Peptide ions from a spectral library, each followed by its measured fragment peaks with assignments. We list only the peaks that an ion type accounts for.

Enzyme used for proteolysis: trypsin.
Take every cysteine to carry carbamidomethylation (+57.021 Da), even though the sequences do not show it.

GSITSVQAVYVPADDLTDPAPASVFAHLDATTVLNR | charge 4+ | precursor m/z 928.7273
940.504 = 100 <y18^2+>,
856.459 = 65 <y16^2+>,
399.151 = 38 <PADD internal>,
1048.541 = 23 <y20^2+>,
998.017 = 21 <y19^2+>,
869.773 = 20 <y25^3+>,
1139.620 = 19 <y10>,
284.124 = 18 <PAD internal>,
889.473 = 17 <y8>,
1357.722 = 16 <y12>,
169.097 = 16 <PA internal>,
1002.557 = 15 <y9>,
512.235 = 13 <PADDL internal>,
774.444 = 12 <y7>,
1105.586 = 12 <b11>,
1210.653 = 12 <y11>,
571.309 = 12 <y16^3+>,
891.978 = 11 <y17^2+>,
136.076 = 11 <Y immonium>,
1304.156 = 11 <y25^2+>,
825.446 = 9 <b9-H2O>,
141.102 = 9 <PA-CO internal>,
337.187 = 9 <PAPA internal>,
843.458 = 8 <b9>,
613.283 = 8 <PADDLT internal>,
772.414 = 8 <y14^2+>,
527.281 = 8 <b6-H2O>,
744.388 = 7 <b8>,
1006.520 = 7 <b10>,
1087.581 = 7 <b11-H2O>,
175.119 = 6 <y1>,
726.377 = 6 <b8-H2O>,
989.511 = 6 <b10-H2O isotope>,
988.510 = 6 <b10-H2O>,
402.246 = 6 <y3>,
334.176 = 5 <AVY internal>,
359.193 = 5 <b4>,
1712.911 = 5 <y16 isotope>,
120.081 = 5 <F immonium>,
263.139 = 5 <VY internal>,
299.171 = 5 <VQA internal>,
570.313 = 5 <y10^2+>,
235.144 = 5 <VY-CO internal>,
240.134 = 5 <b3-H2O>,
1105.084 = 5 <y21^2+>,
561.303 = 5 <y10-H2O^2+>,
1711.919 = 4 <y16>,
462.235 = 4 <QAVY internal>,
256.129 = 4 <PAS internal>,
318.181 = 4 <VFA internal>,
703.411 = 4 <y6>,
1220.114 = 4 <y23^2+>,
847.954 = 4 <y16-NH3^2+>,
627.340 = 4 <y18^3+>
Posterior probability: 99%

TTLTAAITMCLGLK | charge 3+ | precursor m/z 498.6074
822.419 = 100 <y7>,
590.332 = 85 <y5>,
721.372 = 77 <y6>,
130.086 = 42 <y1-NH3>,
129.102 = 40 <y1-H2O>,
317.218 = 38 <y3>,
147.113 = 38 <y1>,
430.302 = 32 <y4>,
541.297 = 32 <b6-H2O>,
104.053 = 29 <M immonium>,
331.142 = 28 <CLG internal>,
175.108 = 24 <a2>,
298.175 = 23 <b3-H2O>,
470.256 = 20 <b5-H2O>,
185.092 = 16 <b2-H2O>,
559.307 = 16 <b6>,
203.103 = 16 <b2>,
244.129 = 13 <TAA internal>,
357.212 = 12 <LTAA internal>,
133.043 = 11 <C(cam) immonium>
Posterior probability: 99%